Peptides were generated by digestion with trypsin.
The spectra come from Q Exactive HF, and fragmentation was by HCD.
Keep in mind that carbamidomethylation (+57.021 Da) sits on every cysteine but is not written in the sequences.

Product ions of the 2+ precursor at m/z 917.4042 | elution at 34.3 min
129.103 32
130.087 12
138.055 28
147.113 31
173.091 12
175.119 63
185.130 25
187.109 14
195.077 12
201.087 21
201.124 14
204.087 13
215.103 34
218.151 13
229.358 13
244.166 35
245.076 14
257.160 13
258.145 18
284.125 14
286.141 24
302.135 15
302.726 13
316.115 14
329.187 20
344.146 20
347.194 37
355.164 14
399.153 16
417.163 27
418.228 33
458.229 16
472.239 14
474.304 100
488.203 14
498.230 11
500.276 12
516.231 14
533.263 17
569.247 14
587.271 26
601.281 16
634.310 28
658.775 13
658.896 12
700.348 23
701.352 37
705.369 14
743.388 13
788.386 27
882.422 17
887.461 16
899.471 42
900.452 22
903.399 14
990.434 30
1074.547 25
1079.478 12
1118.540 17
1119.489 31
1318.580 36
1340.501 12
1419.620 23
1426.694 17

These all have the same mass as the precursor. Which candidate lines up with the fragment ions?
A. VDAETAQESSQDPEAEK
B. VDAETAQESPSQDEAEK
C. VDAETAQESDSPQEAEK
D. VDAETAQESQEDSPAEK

C - VDAETAQESDSPQEAEK.

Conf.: near certain
Ions assigned: 701.352 -> y6, 347.194 -> y3, 1318.580 -> y12, 215.103 -> b2, 129.103 -> y1-H2O, 147.113 -> y1, 1119.489 -> y10, 990.434 -> y9, 788.386 -> y7, 417.163 -> internal-DAET, 587.271 -> b6, 286.141 -> b3, 1419.620 -> y13, 329.187 -> y3-H2O, 258.145 -> a3, 458.229 -> y4-H2O, 302.135 -> internal-AET, 187.109 -> a2, 569.247 -> b6-H2O, 355.164 -> internal-PQE, 903.399 -> y8, 284.125 -> internal-AET-H2O, 516.231 -> b5, 316.115 -> internal-DAE, 130.087 -> y1-NH3